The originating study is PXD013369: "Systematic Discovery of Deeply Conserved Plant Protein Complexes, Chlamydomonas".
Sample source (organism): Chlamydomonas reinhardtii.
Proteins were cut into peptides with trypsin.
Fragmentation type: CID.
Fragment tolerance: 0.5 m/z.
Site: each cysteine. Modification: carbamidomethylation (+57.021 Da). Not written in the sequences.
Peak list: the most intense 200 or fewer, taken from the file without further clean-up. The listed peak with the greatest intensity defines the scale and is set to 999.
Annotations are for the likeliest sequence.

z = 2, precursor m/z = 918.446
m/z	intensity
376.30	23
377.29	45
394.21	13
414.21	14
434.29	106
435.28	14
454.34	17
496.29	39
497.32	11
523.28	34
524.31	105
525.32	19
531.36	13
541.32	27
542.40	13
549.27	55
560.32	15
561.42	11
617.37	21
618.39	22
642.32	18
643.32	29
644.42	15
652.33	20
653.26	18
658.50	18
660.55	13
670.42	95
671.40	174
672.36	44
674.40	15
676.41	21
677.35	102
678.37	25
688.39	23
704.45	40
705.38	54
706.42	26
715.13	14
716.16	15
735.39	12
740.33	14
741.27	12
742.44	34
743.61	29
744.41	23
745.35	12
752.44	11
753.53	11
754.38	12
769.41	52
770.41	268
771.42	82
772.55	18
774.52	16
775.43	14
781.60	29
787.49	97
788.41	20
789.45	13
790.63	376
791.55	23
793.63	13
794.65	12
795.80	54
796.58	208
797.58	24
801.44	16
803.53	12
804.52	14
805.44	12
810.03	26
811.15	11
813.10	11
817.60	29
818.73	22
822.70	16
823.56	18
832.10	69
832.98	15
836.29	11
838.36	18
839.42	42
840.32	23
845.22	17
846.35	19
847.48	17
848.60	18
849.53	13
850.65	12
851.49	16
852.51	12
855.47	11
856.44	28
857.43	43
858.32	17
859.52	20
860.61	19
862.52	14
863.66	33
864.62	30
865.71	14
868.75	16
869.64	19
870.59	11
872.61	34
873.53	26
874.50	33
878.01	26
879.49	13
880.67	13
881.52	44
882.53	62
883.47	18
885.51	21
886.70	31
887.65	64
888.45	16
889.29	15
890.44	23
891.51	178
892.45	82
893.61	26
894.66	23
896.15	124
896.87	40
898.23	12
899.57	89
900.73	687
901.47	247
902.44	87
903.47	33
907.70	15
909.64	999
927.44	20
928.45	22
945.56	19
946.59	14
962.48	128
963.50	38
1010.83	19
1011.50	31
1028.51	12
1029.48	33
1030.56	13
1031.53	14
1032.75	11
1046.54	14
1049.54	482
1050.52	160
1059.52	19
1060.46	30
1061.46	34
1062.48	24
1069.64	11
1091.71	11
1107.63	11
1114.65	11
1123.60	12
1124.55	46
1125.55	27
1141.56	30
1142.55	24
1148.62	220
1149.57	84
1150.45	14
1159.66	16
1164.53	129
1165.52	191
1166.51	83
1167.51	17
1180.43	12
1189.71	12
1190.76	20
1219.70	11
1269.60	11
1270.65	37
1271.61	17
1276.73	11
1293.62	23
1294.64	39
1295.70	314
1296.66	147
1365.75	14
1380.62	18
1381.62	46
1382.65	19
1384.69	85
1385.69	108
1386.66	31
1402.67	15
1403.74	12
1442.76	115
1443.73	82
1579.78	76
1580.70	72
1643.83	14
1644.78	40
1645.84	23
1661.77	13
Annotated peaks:
376.30,b3-H2O
377.29,b3-NH3
434.29,y3
435.28,y3 13C
523.28,b4-H2O
524.31,b4-NH3
525.32,b4-NH3 13C
541.32,b4
542.40,b4 13C
549.27,y4
670.42,b5-H2O
671.40,b5-NH3
672.36,b5-NH3 13C
677.35,y5
678.37,y5 13C
688.39,b5
769.41,b6-H2O
770.41,b6-NH3
771.42,b6-NH3 13C
787.49,b6
788.41,b6 13C
790.63,y13++ or y6
856.44,b7-H2O
857.43,b7-NH3
858.32,b7-NH3 13C
891.51,y7
892.45,y7 13C
909.64,prec-H2O++
927.44,b8-H2O
928.45,b8-NH3
962.48,y8
963.50,y8 13C
1029.48,b9-NH3
1030.56,b9-NH3 13C
1049.54,y9
1050.52,y9 13C
1141.56,b10-H2O
1148.62,y10
1149.57,y10 13C
1270.65,b11-NH3
1271.61,b11-NH3 13C
1295.70,y11
1296.66,y11 13C
1384.69,b12-H2O
1385.69,b12-NH3
1386.66,b12-NH3 13C
1442.76,y12
1443.73,y12 13C
1579.78,y13
1580.70,y13 13C
1644.78,b14-NH3
1645.84,b14-NH3 13C
Putative peptide: QQHFFVSATIQDCVR (secure)
PTMs: only the fixed ones; Formula: C80H122N24O24S; Monoisotopic mass: 1834.8785 Da; Intensity explained: 54%; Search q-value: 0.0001; Order not shown by the fragments: T9-I10, C13-R15